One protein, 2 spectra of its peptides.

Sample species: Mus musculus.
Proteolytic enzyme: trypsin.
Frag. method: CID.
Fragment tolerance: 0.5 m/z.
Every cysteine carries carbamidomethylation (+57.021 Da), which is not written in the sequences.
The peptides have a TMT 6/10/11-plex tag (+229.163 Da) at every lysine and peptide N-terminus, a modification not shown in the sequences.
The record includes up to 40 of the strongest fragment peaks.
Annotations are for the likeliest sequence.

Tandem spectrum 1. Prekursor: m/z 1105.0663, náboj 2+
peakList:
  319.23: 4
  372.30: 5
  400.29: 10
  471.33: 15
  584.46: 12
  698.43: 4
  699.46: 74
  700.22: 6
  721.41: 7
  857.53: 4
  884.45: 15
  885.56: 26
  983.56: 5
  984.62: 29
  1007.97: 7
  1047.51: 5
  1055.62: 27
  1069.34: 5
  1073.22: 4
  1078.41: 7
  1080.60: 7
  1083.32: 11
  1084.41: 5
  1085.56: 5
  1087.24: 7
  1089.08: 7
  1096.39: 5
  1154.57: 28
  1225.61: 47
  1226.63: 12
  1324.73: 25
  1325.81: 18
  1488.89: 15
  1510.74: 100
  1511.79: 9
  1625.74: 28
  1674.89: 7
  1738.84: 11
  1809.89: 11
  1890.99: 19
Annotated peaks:
- y3+, 319.23
- y6+, 721.41
- y7+, 884.45
- y8+, 983.56
- y10+, 1154.57
- y11+, 1225.61
- y12+, 1324.73
- y13+, 1510.74
- y14+, 1625.74
- y15+, 1738.84
- y16+, 1809.89
- b2+, 400.29
- b3+, 471.33
- b4+, 584.46
- b5+, 699.46
- b6+, 885.56
- b7+, 984.62
- b8+, 1055.62
- b11+, 1325.81
- b12+, 1488.89
- b13+, 1674.89
- b15+, 1890.99
- y9-NH3+, 1080.60
- a2+, 372.30
- a6+, 857.53
- y13+ 13C, 1511.79
Peptide: GIAIDWVAGNVYWTDSGR
Conf.: 0.99

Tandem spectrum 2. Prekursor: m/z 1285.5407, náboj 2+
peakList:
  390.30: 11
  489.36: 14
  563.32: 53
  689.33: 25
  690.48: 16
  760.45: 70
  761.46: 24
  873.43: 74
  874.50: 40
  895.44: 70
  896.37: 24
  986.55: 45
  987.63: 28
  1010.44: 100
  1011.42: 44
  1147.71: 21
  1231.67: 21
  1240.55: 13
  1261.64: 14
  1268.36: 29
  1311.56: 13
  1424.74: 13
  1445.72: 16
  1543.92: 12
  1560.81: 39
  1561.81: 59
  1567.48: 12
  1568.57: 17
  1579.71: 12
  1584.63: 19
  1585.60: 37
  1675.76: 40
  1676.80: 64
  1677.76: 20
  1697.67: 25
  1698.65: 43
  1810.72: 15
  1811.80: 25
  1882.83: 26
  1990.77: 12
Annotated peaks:
- y5+, 563.32
- y8+, 895.44
- y9+, 1010.44
- y13+, 1424.74
- y14+, 1584.63
- y15+, 1697.67
- y16+, 1810.72
- b1+, 390.30
- b2+, 489.36
- b4+, 689.33
- b5+, 760.45
- b6+, 873.43
- b7+, 986.55
- b11+, 1445.72
- b12+, 1560.81
- b13+, 1675.76
- y14-NH3+, 1567.48
- b16-NH3+, 1990.77
- b5+ 13C, 761.46
- b6+ 13C, 874.50
- y8+ 13C, 896.37
- b7+ 13C, 987.63
- y9+ 13C, 1011.42
Peptide: CVAEALLCNGQDDCGDGSDER
Conf.: 0.99

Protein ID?
Prolow-density lipoprotein receptor-related protein 1 (Lrp1, Q91ZX7).